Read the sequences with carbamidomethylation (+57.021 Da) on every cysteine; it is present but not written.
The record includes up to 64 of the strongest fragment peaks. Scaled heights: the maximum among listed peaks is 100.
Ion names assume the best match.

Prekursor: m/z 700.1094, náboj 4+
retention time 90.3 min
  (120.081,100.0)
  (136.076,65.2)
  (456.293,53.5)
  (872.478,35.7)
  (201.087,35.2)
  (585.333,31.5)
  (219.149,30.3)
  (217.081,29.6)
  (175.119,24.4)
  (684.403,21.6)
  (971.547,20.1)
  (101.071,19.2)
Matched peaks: 175.119 (y1 +R), 456.293 (y4 +PAL), 585.333 (y5 +E), 684.403 (y6 +V), 872.478 (y8 +ST), 971.547 (y9 +V), 219.149 (a2), 201.087 (internal-AE), 101.071 (immonium Q), 120.081 (immonium F), 136.076 (immonium Y)
Proposed sequence: VFQSNANYAENFIQSIVSTVEPALR (strong)
Molecular formula: C125H193N33O40
Mass error: +0.1 ppm
Share of listed intensity explained: 94%
Cleavages seen: 6 of 24
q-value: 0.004
Source protein: Phosphoglucomutase-1 (Pgm1, Q9D0F9)
Location: 28-52
Organism: Mus musculus

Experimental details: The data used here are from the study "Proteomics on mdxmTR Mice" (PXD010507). The origin of the sample is Mus musculus. Experimental condition: strain: mdxmTR; material: skeletal muscle. The digest was prepared with trypsin. Measurements were performed with Q Exactive as the instrument.